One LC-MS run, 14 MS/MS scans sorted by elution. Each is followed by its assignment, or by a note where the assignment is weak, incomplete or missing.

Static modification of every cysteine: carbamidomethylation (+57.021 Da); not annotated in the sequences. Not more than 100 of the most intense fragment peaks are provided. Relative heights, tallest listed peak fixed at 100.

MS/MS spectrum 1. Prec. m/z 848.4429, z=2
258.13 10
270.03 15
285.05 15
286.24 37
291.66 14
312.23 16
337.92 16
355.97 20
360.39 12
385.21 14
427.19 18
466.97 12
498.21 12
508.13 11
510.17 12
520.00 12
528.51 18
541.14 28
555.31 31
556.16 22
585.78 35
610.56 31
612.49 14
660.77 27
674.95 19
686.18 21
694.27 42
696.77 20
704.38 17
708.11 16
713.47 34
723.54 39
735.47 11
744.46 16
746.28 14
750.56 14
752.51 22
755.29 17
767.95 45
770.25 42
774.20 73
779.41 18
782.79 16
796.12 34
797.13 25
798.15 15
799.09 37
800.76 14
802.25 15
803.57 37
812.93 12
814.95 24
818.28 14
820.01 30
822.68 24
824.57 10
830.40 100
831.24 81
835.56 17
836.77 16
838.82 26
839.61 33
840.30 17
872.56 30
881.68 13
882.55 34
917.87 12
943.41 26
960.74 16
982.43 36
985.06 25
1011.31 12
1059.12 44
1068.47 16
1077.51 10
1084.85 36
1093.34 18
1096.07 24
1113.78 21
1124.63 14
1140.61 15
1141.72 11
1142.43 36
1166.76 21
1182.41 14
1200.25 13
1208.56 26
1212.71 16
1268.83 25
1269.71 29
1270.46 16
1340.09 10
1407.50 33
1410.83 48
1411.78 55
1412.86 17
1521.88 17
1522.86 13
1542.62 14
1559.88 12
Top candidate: HFAAGAGTTGTINLAHR picked at isotope +1 (prob. 99%)
Bonds covered: 10 of 16
Protein: Glutamine-dependent NAD(+) synthetase (nadE, A0A9X5LTA4)
Annotation:
- 312.23: y2
- 555.31: b6
- 610.56: y5
- 612.49: b7
- 713.47: b8
- 723.54: y6
- 824.57: y7
- 881.68: y8
- 1140.61: y11
- 1141.72: y11 M+1
- 1268.83: y13
- 1410.83: y15

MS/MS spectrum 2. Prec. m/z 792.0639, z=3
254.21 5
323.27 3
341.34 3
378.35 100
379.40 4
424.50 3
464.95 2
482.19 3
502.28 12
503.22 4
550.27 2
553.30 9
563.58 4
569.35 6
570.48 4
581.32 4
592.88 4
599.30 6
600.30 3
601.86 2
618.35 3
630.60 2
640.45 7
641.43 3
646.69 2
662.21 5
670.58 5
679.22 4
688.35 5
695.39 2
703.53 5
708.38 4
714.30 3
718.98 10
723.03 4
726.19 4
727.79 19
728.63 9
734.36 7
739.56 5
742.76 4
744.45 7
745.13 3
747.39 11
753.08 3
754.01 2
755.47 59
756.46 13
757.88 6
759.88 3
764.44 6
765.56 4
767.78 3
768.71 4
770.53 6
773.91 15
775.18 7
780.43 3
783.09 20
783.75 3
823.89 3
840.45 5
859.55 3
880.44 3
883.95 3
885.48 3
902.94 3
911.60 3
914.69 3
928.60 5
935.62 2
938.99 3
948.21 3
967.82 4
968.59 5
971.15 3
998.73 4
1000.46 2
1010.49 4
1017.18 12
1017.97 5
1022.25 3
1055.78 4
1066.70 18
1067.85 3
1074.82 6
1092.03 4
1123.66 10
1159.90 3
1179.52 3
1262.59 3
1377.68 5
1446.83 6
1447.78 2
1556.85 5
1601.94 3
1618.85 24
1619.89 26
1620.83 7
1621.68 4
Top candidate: KLVVEAVTASGEM(+15.99)DGDPRPTER picked at isotope +1 (prob. 99%)
Bonds covered: 12 of 21
Protein: Valine--tRNA ligase (valS, A0A9X5LTV8)
Annotation:
- 323.27: b3-H2O
- 341.34: b3
- 378.35: y6++
- 502.28: y4
- 503.22: y4 M+1
- 569.35: b5
- 592.88: b12++
- 640.45: b6
- 688.35: y12++
- 727.79: b21-H2O+++
- 739.56: b7
- 755.47: y6
- 756.46: y6 M+1
- 902.94: y17++
- 911.60: b9
- 998.73: b10
- 1017.18: y19++
- 1055.78: b11
- 1066.70: y20++
- 1446.83: b14
- 1447.78: b14 M+1
- 1618.85: b16
- 1619.89: b16 M+1

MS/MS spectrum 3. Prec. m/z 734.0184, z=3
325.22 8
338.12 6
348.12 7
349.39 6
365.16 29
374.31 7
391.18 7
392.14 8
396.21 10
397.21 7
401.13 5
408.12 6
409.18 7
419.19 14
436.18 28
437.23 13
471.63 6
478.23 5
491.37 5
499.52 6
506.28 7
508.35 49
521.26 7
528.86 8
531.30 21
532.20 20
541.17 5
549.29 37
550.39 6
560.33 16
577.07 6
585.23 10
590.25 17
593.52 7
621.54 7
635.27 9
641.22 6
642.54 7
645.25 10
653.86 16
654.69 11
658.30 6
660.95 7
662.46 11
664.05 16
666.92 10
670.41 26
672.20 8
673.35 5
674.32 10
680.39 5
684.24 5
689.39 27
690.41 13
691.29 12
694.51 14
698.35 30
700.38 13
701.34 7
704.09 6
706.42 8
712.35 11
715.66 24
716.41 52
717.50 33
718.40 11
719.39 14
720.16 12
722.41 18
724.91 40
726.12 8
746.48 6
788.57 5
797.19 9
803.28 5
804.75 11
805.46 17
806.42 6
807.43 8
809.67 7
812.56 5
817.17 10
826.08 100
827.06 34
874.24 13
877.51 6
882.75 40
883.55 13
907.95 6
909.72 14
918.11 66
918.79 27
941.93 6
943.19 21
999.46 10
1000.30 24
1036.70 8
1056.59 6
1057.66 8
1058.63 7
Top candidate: SNYALWSAHLNHNTSEAQR picked at isotope +1 (prob. 98%)
Bonds covered: 9 of 18
Protein: Group 1 glycosyl transferase (H641_07722, U1F9J6)
Annotation:
- 348.12: b3-NH3
- 365.16: b3
- 374.31: y3
- 419.19: b4-NH3
- 436.18: b4
- 528.86: y9++
- 531.30: b5-H2O
- 549.29: b5
- 550.39: b5 M+1
- 585.23: y10++
- 590.25: y5
- 653.86: y11++
- 674.32: y6-NH3
- 805.46: y7 or b14++
- 826.08: y14++
- 882.75: y15++
- 918.11: y16++
- 999.46: y17++

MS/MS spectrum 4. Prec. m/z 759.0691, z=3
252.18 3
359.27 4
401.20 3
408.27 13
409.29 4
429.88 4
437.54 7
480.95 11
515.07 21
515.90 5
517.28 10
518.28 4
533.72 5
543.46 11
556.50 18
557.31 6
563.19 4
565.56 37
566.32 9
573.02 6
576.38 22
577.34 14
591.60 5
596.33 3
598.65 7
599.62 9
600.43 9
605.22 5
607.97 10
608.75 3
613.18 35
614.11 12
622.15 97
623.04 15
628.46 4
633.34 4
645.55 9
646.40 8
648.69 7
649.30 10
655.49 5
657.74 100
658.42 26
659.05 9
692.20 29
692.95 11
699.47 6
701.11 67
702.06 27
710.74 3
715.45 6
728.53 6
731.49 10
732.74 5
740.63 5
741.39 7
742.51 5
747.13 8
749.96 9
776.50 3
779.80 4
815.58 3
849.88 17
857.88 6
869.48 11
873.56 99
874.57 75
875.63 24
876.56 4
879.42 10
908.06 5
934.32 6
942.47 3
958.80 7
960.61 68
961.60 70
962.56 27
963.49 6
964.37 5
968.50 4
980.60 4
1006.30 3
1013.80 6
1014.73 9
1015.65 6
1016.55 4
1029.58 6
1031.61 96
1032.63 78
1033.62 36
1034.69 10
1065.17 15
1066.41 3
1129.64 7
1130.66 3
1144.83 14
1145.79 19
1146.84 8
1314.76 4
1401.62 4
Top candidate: GGHRPAPPSGN(+0.98)TLASPMQGTIVK picked at isotope +1 (prob. 90%)
Bonds covered: 13 of 22
Protein: biotin carboxylase (H641_06855, U1F989)
Annotation:
- 252.18: b3
- 359.27: y3
- 408.27: b4
- 409.29: b4 M+1
- 480.95: y9++
- 517.28: y5
- 518.28: y5 M+1
- 565.56: b12++
- 573.02: y11++
- 576.38: b6
- 622.15: b13++
- 628.46: y6-NH3
- 645.55: y6
- 655.49: b7-H2O
- 657.74: b14++
- 749.96: b16++
- 776.50: y7
- 815.58: b17++
- 849.88: y17++
- 873.56: y8
- 879.42: b18++
- 908.06: b19++
- 960.61: y9
- 1029.58: b11
- 1031.61: y10
- 1032.63: y10 M+1
- 1144.83: y11
- 1314.76: b14

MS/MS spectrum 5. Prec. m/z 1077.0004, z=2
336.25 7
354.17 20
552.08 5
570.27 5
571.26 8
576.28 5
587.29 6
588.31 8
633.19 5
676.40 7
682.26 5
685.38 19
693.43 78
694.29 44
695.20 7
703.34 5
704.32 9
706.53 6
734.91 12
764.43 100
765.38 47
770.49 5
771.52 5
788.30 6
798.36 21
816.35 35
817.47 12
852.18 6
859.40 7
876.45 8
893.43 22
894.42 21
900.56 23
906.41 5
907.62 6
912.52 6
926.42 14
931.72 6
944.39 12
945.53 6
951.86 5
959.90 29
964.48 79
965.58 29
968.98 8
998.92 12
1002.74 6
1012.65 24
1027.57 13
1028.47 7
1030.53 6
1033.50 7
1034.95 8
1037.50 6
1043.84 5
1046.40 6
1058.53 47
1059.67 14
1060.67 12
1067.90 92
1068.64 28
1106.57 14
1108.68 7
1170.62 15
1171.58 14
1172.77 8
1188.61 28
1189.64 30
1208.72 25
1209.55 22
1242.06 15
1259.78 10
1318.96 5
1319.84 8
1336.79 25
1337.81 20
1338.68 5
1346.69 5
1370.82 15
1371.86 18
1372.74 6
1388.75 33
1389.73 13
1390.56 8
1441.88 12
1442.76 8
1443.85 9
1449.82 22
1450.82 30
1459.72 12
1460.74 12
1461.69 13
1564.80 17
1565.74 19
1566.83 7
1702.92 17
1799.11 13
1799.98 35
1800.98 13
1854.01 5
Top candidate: ESHPHDIQMIAEAPN(+0.98)YSGR (prob. 50%); alternatively ESHPHDIQMIAEAPNYSGR picked at isotope +1 (prob. 30%); alternatively ESHPHDIQ(+0.98)MIAEAPNYSGR (prob. 10%)
Protein: Inosine-5'-monophosphate dehydrogenase (guaB, U1EX47)
Annotation (top candidate):
- 336.25: b3-H2O
- 354.17: b3
- 570.27: b5-H2O
- 588.31: b5
- 676.40: y6-H2O
- 685.38: b6-H2O
- 703.34: b6
- 788.30: a7
- 798.36: b7-H2O
- 816.35: b7
- 817.47: b7 M+1
- 852.18: y15++
- 876.45: y8-H2O
- 900.56: y16++
- 926.42: b8-H2O
- 944.39: b8
- 945.53: b8 M+1
- 968.98: y17++
- 1012.65: y18++
- 1058.53: b9-NH3
- 1059.67: b9-NH3 M+1
- 1067.90: p-H2O++
- 1170.62: b10-H2O
- 1188.61: b10
- 1259.78: b11
- 1388.75: b12
- 1389.73: b12 M+1
- 1450.82: y13
- 1459.72: b13
- 1460.74: b13 M+1
- 1565.74: y14
- 1566.83: y14 M+1
- 1702.92: y15
- 1799.98: y16
- 1800.98: y16 M+1

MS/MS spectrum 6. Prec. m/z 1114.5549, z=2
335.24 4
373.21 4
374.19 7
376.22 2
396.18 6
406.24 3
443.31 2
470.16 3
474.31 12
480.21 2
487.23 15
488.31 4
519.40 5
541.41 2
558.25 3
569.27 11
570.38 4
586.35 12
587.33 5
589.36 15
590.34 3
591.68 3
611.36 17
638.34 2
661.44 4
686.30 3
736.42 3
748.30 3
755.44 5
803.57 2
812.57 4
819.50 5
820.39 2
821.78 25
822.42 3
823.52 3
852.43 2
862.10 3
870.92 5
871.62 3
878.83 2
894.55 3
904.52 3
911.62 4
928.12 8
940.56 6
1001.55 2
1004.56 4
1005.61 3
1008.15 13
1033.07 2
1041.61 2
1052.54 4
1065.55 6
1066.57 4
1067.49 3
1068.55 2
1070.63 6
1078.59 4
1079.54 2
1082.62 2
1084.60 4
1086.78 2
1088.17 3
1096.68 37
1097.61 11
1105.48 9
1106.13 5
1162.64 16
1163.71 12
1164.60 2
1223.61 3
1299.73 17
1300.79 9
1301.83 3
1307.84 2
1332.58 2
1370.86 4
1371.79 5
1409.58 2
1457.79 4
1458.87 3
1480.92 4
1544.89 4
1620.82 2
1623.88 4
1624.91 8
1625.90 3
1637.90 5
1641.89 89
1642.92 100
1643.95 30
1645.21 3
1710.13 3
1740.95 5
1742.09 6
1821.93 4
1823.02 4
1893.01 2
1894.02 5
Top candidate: NVCLVPSSAHGTNAASAALAGMK picked at isotope +1 (prob. 98%)
Bonds covered: 16 of 22
Annotation:
- 335.24: y3
- 374.19: b3
- 406.24: y4
- 470.16: b4-NH3
- 487.23: b4
- 488.31: b4 M+1
- 519.40: y5
- 558.25: a5
- 569.27: b5-NH3
- 570.38: b5-NH3 M+1
- 586.35: b5
- 587.33: b5 M+1
- 590.34: y6
- 661.44: y7
- 748.30: y8
- 819.50: y9
- 820.39: y9 M+1
- 821.78: y18++
- 1004.56: y11
- 1005.61: y11 M+1
- 1065.55: b10
- 1066.57: b10 M+1
- 1162.64: y13
- 1163.71: y13 M+1
- 1223.61: b12
- 1299.73: y14
- 1300.79: y14 M+1
- 1370.86: y15
- 1457.79: y16
- 1458.87: y16 M+1
- 1544.89: y17
- 1620.82: b17-NH3
- 1623.88: y18-H2O
- 1624.91: y18-NH3
- 1625.90: y18-NH3 M+1
- 1637.90: b17
- 1641.89: y18
- 1642.92: y18 M+1
- 1740.95: y19
- 1742.09: y19 M+1
- 1821.93: b19
- 1823.02: b19 M+1
- 1893.01: b20

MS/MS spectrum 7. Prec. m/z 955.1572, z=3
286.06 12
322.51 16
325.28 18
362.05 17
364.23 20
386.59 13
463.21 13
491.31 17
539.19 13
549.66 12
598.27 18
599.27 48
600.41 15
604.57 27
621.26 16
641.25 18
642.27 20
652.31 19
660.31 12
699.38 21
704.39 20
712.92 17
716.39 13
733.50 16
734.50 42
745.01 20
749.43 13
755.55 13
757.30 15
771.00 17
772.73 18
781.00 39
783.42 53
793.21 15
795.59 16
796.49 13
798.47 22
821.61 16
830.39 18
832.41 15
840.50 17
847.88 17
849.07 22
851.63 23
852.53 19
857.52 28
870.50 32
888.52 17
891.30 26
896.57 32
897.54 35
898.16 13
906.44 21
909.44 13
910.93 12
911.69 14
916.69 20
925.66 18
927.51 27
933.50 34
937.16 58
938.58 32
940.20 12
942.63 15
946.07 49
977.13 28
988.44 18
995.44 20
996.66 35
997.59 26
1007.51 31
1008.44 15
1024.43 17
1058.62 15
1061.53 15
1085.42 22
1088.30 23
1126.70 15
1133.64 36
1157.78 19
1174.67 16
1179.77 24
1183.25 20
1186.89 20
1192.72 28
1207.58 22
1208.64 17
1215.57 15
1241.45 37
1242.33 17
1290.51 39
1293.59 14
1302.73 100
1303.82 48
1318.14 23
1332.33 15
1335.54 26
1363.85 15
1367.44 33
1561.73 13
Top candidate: KAGIEVTVASNSGEAIQTVTGDKDWASK picked at isotope +1 (prob. 85%); alternatively KAGIEVTVASN(+0.98)SGEAIQTVTGDKDWASK (prob. 10%)
Bonds covered: 11 of 27
Annotation (top candidate):
- 491.31: y4
- 699.38: b7
- 734.50: y6
- 798.47: b8
- 906.44: y8
- 938.58: b10-H2O
- 1007.51: y9
- 1008.44: y9 M+1
- 1157.78: b12
- 1186.89: b24++
- 1207.58: y11
- 1208.64: y11 M+1
- 1332.33: y26++
- 1335.54: y12
- 1367.44: y27++

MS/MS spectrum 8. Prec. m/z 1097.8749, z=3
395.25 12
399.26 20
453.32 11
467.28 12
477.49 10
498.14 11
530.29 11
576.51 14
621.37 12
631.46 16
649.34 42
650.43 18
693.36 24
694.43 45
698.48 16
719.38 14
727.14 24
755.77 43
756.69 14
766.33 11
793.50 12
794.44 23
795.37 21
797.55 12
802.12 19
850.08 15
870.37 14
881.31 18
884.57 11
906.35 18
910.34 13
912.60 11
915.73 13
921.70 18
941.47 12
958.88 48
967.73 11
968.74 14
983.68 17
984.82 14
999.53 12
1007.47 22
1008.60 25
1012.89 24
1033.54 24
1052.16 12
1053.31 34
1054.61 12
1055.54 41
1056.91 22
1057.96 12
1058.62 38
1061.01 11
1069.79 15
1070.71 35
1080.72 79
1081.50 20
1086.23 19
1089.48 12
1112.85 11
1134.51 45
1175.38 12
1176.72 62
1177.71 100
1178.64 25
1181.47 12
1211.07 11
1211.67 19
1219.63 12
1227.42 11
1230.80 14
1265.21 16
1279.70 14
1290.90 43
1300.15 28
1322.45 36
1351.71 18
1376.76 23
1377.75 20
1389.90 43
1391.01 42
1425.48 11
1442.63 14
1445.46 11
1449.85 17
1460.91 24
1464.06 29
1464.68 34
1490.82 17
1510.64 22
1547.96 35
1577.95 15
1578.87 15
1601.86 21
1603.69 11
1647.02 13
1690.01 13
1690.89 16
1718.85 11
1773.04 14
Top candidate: LLATLHDEN(+0.98)GDVAVAGLHSAEPASVEYPEER picked at isotope +1 (prob. 50%); alternatively LLATLHDENGDVAVAGLHSAEPASVEYPEER picked at isotope +2 (prob. 35%)
Protein: Peptidase M20 dimerisation domain-containing protein (L860_00695, A0A9X5LVP6)
Annotation (top candidate):
- 399.26: b4
- 530.29: y4
- 649.34: b6
- 650.43: b6 M+1
- 693.36: y5
- 921.70: y17++ or y7
- 1008.60: y8 or b9
- 1176.72: y10
- 1279.70: b12
- 1290.90: b26-H2O++
- 1376.76: y12
- 1377.75: y12 M+1
- 1389.90: y26++
- 1449.85: b14
- 1577.95: b16
- 1578.87: b16 M+1
- 1690.89: b17

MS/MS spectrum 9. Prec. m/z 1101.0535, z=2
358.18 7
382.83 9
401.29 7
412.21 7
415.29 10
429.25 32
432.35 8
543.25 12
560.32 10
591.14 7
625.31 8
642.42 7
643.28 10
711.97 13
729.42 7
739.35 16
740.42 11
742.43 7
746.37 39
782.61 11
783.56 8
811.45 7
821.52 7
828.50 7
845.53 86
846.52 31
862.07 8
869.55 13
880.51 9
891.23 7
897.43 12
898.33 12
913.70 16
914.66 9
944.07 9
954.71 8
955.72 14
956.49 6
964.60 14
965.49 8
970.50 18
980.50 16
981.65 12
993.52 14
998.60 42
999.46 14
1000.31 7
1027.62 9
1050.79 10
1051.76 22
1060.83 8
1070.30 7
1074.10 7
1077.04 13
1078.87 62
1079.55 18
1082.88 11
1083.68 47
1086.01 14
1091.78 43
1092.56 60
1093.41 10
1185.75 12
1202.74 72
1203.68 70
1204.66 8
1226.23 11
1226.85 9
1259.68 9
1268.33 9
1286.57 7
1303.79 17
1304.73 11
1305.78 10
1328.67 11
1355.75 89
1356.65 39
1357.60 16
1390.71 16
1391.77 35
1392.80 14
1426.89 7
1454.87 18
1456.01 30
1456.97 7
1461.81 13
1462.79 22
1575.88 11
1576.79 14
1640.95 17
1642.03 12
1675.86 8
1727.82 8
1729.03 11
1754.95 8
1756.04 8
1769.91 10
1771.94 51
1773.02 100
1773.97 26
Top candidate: AGSGRPVNASTPMEVWQGLSR picked at isotope +1 (prob. 90%); alternatively AGSGRPVN(+0.98)ASTPMEVWQGLSR (prob. 10%)
Bonds covered: 12 of 20
Annotation (top candidate):
- 401.29: a5
- 412.21: b5-NH3
- 415.29: y4-NH3
- 429.25: b5
- 432.35: y4
- 560.32: y5
- 625.31: b7
- 729.42: y6-NH3
- 739.35: b8
- 746.37: y6
- 782.61: a9
- 828.50: y7-NH3
- 845.53: y7
- 846.52: y7 M+1
- 869.55: a10
- 880.51: b10-NH3
- 897.43: b10
- 913.70: b18++
- 964.60: y17++
- 980.50: b11-H2O
- 981.65: b11-H2O M+1
- 998.60: b11
- 999.46: b11 M+1
- 1091.78: p-H2O++
- 1202.74: y10
- 1303.79: y11
- 1304.73: y11 M+1
- 1355.75: b14
- 1356.65: b14 M+1
- 1390.71: y12
- 1426.89: a15
- 1454.87: b15
- 1461.81: y13
- 1575.88: y14
- 1640.95: b16
- 1642.03: b16 M+1
- 1754.95: y16-NH3
- 1756.04: y16-NH3 M+1
- 1771.94: y16

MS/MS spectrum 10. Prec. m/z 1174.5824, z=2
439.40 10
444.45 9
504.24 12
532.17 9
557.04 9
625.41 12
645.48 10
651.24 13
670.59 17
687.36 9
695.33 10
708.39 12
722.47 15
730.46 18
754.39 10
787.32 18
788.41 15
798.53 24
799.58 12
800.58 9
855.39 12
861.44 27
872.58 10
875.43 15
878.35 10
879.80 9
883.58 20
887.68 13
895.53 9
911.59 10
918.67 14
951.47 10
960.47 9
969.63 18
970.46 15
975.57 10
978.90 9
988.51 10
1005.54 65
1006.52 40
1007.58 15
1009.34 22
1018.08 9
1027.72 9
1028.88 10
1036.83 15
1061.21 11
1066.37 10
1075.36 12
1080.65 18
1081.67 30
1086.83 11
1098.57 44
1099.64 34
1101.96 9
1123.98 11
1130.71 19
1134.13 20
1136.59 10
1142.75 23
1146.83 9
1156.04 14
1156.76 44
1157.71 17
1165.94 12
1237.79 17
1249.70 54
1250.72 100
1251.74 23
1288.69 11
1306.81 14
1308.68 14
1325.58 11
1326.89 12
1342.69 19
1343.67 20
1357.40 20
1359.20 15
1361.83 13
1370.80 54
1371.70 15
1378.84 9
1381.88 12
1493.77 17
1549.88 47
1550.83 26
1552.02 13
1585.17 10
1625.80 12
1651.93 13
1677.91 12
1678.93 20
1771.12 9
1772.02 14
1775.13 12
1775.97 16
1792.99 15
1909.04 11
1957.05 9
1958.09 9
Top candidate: VVDEINKGNEPFPGEAFLDEK picked at isotope +1 (prob. 98%)
Bonds covered: 9 of 20
Protein: Nucleotide sugar dehydrogenase (H641_03702, U1GK67)
Annotation:
- 504.24: y4
- 625.41: y11++
- 722.47: y6
- 798.53: b7
- 799.58: b7 M+1
- 855.39: b8
- 951.47: b9-H2O
- 969.63: b9
- 988.51: y9-NH3
- 1005.54: y9
- 1006.52: y9 M+1
- 1080.65: b10-H2O
- 1081.67: b10-NH3
- 1098.57: b10
- 1099.64: b10 M+1
- 1249.70: y11
- 1342.69: b12
- 1378.84: y12
- 1549.88: y14
- 1550.83: y14 M+1
- 1625.80: b15
- 1677.91: y15
- 1678.93: b16-H2O
- 1957.05: b18
- 1958.09: b18 M+1

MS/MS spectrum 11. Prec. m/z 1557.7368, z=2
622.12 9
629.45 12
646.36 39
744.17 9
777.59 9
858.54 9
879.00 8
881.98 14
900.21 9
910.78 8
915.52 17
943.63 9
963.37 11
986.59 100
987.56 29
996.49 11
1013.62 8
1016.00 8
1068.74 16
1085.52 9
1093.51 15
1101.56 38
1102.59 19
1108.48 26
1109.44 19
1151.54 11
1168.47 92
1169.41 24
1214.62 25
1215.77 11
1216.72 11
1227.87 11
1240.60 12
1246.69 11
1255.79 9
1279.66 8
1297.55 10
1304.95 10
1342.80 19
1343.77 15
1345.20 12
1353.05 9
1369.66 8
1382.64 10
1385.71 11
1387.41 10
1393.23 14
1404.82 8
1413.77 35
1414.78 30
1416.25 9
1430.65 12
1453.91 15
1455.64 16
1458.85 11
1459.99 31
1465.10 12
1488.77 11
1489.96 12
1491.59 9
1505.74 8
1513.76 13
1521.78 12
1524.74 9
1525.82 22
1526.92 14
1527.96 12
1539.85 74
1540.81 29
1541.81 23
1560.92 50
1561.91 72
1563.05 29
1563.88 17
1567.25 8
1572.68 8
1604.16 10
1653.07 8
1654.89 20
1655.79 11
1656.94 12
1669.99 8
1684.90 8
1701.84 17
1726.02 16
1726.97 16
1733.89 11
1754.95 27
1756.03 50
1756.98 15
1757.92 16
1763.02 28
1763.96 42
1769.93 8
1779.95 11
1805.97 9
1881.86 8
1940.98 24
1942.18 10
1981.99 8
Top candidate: GETGQQLEVACSQALQ(+0.98)AQIDAGNVTMHTR (prob. 25%); alternatively GETGQQ(+0.98)LEVACSQALQAQIDAGNVTMHTR (prob. 20%); alternatively GETGQ(+0.98)QLEVACSQALQAQIDAGNVTMHTR (prob. 20%); alternatively GETGQQLEVACSQALQAQIDAGNVTMHTR picked at isotope +1 (prob. 15%)
Annotation (top candidate):
- 858.54: y7
- 915.52: y8
- 986.59: y9
- 987.56: y9 M+1
- 996.49: b10-NH3
- 1013.62: b10
- 1101.56: y10
- 1102.59: y10 M+1
- 1214.62: y11
- 1215.77: y11 M+1
- 1342.80: y12
- 1343.77: y12 M+1
- 1385.71: y25++
- 1413.77: y13
- 1414.78: y13 M+1
- 1524.74: y14-H2O
- 1525.82: y14-NH3
- 1526.92: y14-NH3 M+1
- 1572.68: b15
- 1701.84: b16
- 1754.95: b17-H2O

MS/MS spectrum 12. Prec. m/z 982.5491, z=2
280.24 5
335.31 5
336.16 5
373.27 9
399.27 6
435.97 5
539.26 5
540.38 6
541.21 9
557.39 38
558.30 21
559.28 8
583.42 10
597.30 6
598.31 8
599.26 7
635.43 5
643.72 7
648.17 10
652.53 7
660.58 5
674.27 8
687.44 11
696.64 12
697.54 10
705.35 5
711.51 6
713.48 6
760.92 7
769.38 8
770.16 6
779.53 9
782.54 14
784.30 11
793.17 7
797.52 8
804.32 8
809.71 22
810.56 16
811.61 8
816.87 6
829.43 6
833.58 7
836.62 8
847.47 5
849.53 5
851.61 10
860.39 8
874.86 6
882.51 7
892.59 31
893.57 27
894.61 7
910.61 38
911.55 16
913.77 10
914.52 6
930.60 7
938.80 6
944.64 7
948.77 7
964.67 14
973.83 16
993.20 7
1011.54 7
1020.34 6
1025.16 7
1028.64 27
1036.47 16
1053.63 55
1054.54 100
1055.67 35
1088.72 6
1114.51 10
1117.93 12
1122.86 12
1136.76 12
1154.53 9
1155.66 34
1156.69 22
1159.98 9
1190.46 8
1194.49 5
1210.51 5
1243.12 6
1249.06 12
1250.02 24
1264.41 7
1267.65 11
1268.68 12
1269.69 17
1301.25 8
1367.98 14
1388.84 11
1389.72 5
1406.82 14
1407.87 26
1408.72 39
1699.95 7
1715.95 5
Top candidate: LLGAELVLTPGADGVPGANAK picked at isotope +1 (prob. 85%)
Bonds covered: 6 of 20
Protein: Cysteine synthase (H641_03205, U1FCR7)
Annotation:
- 540.38: y6-NH3
- 557.39: y6
- 597.30: b6
- 696.64: b7
- 713.48: y8
- 809.71: b8
- 882.51: y10-NH3
- 892.59: b9-H2O
- 910.61: b9
- 911.55: b9 M+1
- 1053.63: y12
- 1154.53: y13
- 1267.65: y14
- 1388.84: b15-H2O
- 1389.72: b15-H2O M+1
- 1406.82: b15

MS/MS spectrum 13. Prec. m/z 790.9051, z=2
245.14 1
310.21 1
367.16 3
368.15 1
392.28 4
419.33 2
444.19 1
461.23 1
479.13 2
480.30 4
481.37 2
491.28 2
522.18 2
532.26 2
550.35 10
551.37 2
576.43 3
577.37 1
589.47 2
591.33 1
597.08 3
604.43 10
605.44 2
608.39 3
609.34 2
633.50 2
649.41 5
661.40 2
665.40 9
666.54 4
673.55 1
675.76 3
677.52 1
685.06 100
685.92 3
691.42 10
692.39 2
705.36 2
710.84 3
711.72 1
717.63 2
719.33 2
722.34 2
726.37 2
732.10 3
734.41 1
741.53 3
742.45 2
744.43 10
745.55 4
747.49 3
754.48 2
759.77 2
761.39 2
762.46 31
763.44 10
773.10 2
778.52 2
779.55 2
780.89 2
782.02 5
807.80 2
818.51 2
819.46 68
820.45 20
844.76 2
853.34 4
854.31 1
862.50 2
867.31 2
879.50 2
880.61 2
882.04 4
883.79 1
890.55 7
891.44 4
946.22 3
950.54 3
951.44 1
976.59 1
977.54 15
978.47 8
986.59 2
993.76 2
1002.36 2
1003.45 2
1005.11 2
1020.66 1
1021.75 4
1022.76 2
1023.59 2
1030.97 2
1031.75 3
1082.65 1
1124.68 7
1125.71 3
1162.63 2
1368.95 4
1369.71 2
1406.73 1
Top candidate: VLPFFSAPGN(+0.98)MMLR (prob. 98%)
Bonds covered: 9 of 13
Protein: Dihydroorotate dehydrogenase 2 (H641_03812, U1FC64)
Annotation:
- 532.26: y4-H2O
- 550.35: y4
- 551.37: y4 M+1
- 576.43: a5
- 604.43: b5
- 605.44: b5 M+1
- 665.40: y5
- 666.54: y5 M+1
- 685.06: y12++
- 691.42: b6
- 692.39: b6 M+1
- 741.53: y13++
- 744.43: b7-H2O
- 745.55: b7-H2O M+1
- 762.46: b7
- 763.44: b7 M+1
- 782.02: p-H2O++
- 819.46: y7
- 820.45: y7 M+1
- 890.55: y8
- 891.44: y8 M+1
- 977.54: y9
- 978.47: y9 M+1
- 1124.68: y10
- 1125.71: y10 M+1
- 1162.63: b11

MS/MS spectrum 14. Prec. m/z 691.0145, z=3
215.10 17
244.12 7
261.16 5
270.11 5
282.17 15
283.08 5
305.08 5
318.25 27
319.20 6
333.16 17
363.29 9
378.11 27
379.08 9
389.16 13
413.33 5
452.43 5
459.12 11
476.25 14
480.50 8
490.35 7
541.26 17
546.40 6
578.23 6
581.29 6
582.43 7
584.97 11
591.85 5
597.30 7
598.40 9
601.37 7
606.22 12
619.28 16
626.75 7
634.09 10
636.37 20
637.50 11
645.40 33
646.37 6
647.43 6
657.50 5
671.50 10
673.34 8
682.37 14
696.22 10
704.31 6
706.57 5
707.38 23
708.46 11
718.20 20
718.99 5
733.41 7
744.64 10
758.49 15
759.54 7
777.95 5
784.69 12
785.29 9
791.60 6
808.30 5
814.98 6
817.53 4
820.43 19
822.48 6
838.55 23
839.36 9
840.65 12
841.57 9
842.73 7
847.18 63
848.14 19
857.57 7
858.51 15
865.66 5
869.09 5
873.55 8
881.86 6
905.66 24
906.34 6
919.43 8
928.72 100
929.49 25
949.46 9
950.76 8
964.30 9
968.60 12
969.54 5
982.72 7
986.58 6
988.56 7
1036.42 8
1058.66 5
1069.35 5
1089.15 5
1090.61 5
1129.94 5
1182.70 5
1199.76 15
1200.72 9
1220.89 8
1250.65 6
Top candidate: DVYPAVLVTYEIACSAGNK picked at isotope +1 (prob. 99%)
Bonds covered: 14 of 18
Annotation:
- 215.10: b2
- 261.16: y2
- 318.25: y3
- 378.11: b3
- 379.08: b3 M+1
- 389.16: y4
- 476.25: y5
- 546.40: b5
- 619.28: y6-NH3
- 636.37: y6
- 645.40: b6
- 646.37: b6 M+1
- 682.37: b12++
- 707.38: y7
- 708.46: y7 M+1
- 718.20: b13++
- 758.49: b7
- 759.54: b7 M+1
- 820.43: y8
- 847.18: y16++
- 857.57: b8
- 905.66: b17++
- 928.72: y17++
- 949.46: y9
- 1250.65: b11

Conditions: The biological source of the sample is Cutibacterium granulosum DSM 20700. enzyme=trypsin. Measured on Orbitrap Fusion Lumos (CID). Fragments were measured at unit resolution, so match them within 0.5 m/z.